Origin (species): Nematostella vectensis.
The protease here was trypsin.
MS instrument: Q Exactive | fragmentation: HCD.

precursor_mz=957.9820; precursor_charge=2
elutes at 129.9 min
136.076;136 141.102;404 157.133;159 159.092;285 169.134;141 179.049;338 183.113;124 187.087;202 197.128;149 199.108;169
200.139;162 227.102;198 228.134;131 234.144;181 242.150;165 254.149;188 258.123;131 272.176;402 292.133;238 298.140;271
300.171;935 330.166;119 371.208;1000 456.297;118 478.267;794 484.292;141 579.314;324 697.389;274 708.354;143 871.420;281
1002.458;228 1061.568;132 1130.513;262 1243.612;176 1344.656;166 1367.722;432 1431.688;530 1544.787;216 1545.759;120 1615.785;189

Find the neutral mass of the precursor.
Using (m/z − 1.00728) × 2, the mass is 1913.949 Da.

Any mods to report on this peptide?
No, none to report.

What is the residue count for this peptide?
It contains 16 residues.

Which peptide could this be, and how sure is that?
LWAISTLQMYETPFSK
Conf.: high
Not ruled out: nothing close

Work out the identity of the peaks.
136.076 is Y immonium, 159.092 is W immonium, 199.108 is int(TP), 234.144 is y2, 242.150 is int(LQ), 258.123 is int(WA), 272.176 is a2, 300.171 is b2, 371.208 is b3, 456.297 is a4, 478.267 is y4, 484.292 is b4, 579.314 is y5, 708.354 is y6, 871.420 is y7, 1002.458 is y8, 1130.513 is y9, 1243.612 is y10, 1344.656 is y11, 1431.688 is y12, 1544.787 is y13, 1615.785 is y14

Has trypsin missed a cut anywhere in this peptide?
Zero missed sites.